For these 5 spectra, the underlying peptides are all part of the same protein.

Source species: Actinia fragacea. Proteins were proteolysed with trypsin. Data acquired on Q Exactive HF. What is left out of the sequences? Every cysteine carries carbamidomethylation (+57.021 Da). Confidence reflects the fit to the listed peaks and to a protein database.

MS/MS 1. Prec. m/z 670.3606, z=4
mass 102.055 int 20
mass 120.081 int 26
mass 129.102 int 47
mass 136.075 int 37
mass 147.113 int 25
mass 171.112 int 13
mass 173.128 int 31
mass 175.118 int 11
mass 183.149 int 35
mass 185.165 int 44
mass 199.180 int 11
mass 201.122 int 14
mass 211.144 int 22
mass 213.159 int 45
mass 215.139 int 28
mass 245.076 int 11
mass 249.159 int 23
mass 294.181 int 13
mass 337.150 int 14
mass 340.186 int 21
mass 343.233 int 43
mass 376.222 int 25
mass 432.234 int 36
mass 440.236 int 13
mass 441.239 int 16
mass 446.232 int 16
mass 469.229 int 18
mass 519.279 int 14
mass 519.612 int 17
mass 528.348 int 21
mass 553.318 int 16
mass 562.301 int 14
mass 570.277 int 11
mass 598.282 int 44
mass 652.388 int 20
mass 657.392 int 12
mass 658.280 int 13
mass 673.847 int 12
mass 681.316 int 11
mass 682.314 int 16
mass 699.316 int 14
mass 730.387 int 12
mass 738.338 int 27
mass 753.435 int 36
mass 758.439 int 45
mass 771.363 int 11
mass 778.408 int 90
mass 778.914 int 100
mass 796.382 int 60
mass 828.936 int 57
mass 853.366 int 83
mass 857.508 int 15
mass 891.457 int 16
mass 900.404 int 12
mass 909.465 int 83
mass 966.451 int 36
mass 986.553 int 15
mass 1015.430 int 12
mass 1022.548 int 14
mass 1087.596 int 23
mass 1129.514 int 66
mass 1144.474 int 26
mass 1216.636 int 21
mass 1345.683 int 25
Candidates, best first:
1. KPEGDAPTIITPLEETEVTEGKPVK (prob. 99%)
Peak annotations: 102.055: immonium E, 129.102: y1-H2O, 147.113: y1, 340.186: internal-PLE, 343.233: y3, 446.232: b9-H2O++, 469.229: internal-PLEE, 519.279: y14+++, 519.612: y14+++ isotope, 528.348: y5, 562.301: b11++, 570.277: internal-PLEET, 598.282: b6, 657.392: y6, 699.316: internal-PLEETE, 758.439: y7, 778.408: y14++, 778.914: y14++ isotope, 796.382: b8, 828.936: y15++, 857.508: y8, 891.457: b9-H2O, 909.465: b9, 986.553: y9, 1022.548: b10, 1087.596: y10, 1216.636: y11, 1345.683: y12
Probable co-eluting peptide: ERNEELEDELTVLQHR, charge 3, m/z 670.67; its peaks: 175.118: y1, 440.236: y3, 553.318: y4, 652.388: y5, 658.280: b5, 753.435: y6, 771.363: b6, 900.404: b7, 1015.430: b8, 1144.474: b9

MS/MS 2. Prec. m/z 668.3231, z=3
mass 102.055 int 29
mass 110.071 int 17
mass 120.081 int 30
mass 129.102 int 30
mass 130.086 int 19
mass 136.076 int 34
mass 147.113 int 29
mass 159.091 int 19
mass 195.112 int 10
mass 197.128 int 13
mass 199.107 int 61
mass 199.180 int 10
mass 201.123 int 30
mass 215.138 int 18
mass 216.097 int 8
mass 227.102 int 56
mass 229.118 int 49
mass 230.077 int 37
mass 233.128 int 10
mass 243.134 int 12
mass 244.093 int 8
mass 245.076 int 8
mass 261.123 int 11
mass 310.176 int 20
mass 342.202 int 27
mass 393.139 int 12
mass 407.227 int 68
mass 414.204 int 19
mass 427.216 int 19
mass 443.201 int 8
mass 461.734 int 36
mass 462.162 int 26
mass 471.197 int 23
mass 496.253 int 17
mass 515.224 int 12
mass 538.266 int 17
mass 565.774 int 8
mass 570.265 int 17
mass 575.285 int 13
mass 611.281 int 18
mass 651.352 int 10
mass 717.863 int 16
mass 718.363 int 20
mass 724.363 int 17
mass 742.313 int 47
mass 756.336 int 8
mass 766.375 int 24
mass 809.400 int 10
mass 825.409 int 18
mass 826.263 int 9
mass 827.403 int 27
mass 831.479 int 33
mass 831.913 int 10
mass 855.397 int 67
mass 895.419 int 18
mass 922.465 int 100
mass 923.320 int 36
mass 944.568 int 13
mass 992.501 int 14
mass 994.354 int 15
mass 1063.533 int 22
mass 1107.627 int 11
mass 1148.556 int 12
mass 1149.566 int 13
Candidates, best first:
1. FDAHVDGIPEPTIDWYK (prob. 99%)
Peak annotations: 102.055: immonium E, 110.071: immonium H, 120.081: immonium F, 129.102: y1-H2O, 130.086: y1-NH3, 136.076: immonium Y, 147.113: y1, 159.091: immonium W, 197.128: internal-TI-H2O, 199.107: internal-PT, 201.123: internal-ID-CO, 215.138: internal-TI, 227.102: internal-PE, 229.118: internal-ID, 310.176: y2, 427.216: internal-PTID, 443.201: a4, 461.734: y7++, 471.197: b4, 496.253: y3, 565.774: y9-H2O++, 570.265: b5, 611.281: y4, 724.363: y5, 742.313: b7, 825.409: y6, 827.403: a8, 855.397: b8, 922.465: y7, 1148.556: y9, 1149.566: y9 isotope
Probable co-eluting peptide: DNYLTVEEIIK, charge 2, m/z 668.85; its peaks: 230.077: b2, 393.139: b3, 831.479: y7, 944.568: y8, 1107.627: y9

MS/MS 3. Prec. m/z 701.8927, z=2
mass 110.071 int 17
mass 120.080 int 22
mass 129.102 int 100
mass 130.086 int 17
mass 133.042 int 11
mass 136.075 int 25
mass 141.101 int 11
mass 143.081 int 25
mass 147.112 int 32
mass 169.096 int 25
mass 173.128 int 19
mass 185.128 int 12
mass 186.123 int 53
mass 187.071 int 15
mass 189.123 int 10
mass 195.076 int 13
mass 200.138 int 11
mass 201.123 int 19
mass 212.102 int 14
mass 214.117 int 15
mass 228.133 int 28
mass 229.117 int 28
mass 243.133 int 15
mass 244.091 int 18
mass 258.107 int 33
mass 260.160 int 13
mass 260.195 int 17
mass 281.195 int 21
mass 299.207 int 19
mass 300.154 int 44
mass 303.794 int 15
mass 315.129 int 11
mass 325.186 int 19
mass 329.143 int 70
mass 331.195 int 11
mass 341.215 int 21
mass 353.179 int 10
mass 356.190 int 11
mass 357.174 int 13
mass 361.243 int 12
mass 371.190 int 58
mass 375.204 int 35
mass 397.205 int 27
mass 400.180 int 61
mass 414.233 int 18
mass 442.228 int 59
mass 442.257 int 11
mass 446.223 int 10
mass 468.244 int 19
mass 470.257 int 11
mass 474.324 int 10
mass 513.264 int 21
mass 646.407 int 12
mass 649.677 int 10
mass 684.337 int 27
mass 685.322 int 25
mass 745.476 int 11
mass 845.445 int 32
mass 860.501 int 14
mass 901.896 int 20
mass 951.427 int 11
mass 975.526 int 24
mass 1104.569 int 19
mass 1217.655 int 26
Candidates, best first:
1. GKLEDDVATLTLK (prob. 99%)
Peak annotations: 129.102: y1-H2O, 130.086: y1-NH3, 147.112: y1, 169.096: b2-NH3, 186.123: b2, 260.195: y2, 281.195: b3-H2O, 299.207: b3, 361.243: y3, 474.324: y4, 513.264: b10-NH3++, 646.407: y6, 745.476: y7, 860.501: y8, 975.526: y9, 1104.569: y10, 1217.655: y11

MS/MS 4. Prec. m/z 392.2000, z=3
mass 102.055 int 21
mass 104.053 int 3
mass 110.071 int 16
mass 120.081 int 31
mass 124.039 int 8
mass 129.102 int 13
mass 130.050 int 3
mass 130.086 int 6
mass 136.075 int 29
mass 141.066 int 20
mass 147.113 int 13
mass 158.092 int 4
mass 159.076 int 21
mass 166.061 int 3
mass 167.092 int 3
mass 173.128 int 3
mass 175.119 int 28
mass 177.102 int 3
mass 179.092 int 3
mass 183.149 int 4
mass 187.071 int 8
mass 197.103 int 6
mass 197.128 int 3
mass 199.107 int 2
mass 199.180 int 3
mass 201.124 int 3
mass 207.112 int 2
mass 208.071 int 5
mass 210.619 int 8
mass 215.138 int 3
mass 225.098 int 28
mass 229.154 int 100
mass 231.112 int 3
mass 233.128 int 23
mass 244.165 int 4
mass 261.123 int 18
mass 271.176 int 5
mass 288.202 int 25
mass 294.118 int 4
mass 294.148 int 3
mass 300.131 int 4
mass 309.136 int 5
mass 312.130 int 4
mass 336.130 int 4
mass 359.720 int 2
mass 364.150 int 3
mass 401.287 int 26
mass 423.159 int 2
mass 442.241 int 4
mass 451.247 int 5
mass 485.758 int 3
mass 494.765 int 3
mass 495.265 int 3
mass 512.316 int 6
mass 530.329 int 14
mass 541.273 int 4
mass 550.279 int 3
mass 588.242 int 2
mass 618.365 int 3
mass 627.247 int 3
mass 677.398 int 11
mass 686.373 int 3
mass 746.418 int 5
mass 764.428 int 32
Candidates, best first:
1. GESHSFEILR (prob. 99%)
Peak annotations: 102.055: immonium E, 110.071: immonium H, 120.081: immonium F, 158.092: y1-NH3, 159.076: a2, 175.119: y1, 187.071: b2, 271.176: y2-NH3, 288.202: y2, 294.118: internal-SHS-H2O, 312.130: internal-SHS, 364.150: internal-SFE, 401.287: y3, 442.241: y7-H2O++, 451.247: y7++, 485.758: y8-H2O++, 494.765: y8++, 512.316: y4-H2O, 530.329: y4, 550.279: y9-H2O++, 627.247: b6-H2O, 677.398: y5, 746.418: y6-H2O, 764.428: y6

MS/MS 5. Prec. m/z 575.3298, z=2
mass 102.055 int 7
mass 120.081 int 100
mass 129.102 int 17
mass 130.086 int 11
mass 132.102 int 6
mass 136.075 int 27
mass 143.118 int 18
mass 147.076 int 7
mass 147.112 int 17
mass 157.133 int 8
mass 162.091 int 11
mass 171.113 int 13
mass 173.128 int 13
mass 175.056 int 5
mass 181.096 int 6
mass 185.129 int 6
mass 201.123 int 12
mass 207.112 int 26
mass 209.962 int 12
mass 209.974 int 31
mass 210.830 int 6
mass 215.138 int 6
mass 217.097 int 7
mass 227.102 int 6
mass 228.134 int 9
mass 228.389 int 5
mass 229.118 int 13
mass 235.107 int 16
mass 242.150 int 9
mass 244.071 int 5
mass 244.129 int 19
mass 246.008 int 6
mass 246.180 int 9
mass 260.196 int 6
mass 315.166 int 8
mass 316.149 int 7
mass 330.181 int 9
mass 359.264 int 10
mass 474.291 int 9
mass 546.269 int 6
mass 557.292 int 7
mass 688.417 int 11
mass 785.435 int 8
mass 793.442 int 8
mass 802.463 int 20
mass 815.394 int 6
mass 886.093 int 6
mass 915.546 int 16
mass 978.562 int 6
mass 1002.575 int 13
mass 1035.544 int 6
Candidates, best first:
1. FSLNITDLVK (prob. 99%)
Peak annotations: 120.081: immonium F, 129.102: y1-H2O, 130.086: y1-NH3, 147.112: y1, 173.128: internal-SL-CO, 201.123: internal-SL, 207.112: a2, 215.138: internal-IT, 217.097: b2-H2O, 228.134: internal-LN, 229.118: internal-DL, 235.107: b2, 246.180: y2, 315.166: internal-SLN, 330.181: b3-H2O, 359.264: y3, 474.291: y4, 688.417: y6, 785.435: y7-NH3, 802.463: y7, 915.546: y8, 1002.575: y9

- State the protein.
  Titin-like isoform X3 (LOC116288075, A0A6P8HDK5, Actinia tenebrosa).